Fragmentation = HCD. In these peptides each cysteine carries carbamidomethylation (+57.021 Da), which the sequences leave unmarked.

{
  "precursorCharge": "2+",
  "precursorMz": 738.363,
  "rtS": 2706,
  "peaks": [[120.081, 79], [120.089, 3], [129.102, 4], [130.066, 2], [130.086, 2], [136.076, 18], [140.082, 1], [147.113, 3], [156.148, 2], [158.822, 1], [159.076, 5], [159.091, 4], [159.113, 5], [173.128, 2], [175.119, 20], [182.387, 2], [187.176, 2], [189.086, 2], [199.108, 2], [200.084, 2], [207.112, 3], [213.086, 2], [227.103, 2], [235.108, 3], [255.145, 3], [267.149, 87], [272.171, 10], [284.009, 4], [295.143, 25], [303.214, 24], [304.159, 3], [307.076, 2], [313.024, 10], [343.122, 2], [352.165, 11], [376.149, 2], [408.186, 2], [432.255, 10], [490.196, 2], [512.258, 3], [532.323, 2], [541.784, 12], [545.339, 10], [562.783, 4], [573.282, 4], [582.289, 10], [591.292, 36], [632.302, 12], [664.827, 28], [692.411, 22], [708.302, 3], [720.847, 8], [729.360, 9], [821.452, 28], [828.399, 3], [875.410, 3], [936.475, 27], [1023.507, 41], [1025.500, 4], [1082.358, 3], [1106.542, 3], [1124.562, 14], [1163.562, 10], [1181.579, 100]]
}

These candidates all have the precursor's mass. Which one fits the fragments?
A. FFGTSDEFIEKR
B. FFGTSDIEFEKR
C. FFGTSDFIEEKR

(A)

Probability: 99%
Ions assigned:
y1	175.119
y2	303.214
y3	432.255
y4	545.339
y5	692.411
y6	821.452
y7	936.475
y8	1023.507
y8^2	512.258
y9	1124.562
y9^2	562.783
y10	1181.579
y10^2	591.292
y11^2	664.827
b2	295.143
b3	352.165
y9-H2O	1106.542
y10-H2O	1163.562
y10-H2O^2	582.289
a2	267.149
parent-H2O^2	729.360
int(GT)	159.076
int(TS)	189.086
Imm-F	120.081